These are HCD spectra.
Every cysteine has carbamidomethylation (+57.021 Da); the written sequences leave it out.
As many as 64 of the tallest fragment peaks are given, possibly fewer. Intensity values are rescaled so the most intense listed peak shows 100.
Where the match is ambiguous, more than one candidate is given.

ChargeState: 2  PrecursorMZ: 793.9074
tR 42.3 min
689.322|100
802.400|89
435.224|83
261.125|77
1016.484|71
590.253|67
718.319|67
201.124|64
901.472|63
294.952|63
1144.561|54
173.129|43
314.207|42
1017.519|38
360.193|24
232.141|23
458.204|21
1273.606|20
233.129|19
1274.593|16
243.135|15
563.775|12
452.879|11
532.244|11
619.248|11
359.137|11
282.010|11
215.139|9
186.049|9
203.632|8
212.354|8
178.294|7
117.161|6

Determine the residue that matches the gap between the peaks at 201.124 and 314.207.
gap=113.083; residue=leucine or isoleucine (L/I); residue mass=113.084

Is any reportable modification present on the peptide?
No, nothing to report.

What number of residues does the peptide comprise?
It has 14 residues.

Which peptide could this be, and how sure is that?
SLLEQDVIVNEDGR
Conf.: very strong
Other contenders: none found

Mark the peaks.
689.322 is y6 | 802.400 is y7 | 590.253 is y5 | 201.124 is b2 | 901.472 is y8 | 1144.561 is y10 | 173.129 is a2 | 314.207 is b3 | 232.141 is y2 | 458.204 is y4-H2O | 1273.606 is y11 | 243.135 is int LE | 563.775 is y10-H2O++ | 215.139 is int LE-CO

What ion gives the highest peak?
The annotation at m/z 689.322 is y6, which stands for the last 6 residues (VNEDGR), charge 1+.

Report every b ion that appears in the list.
b2 and b3.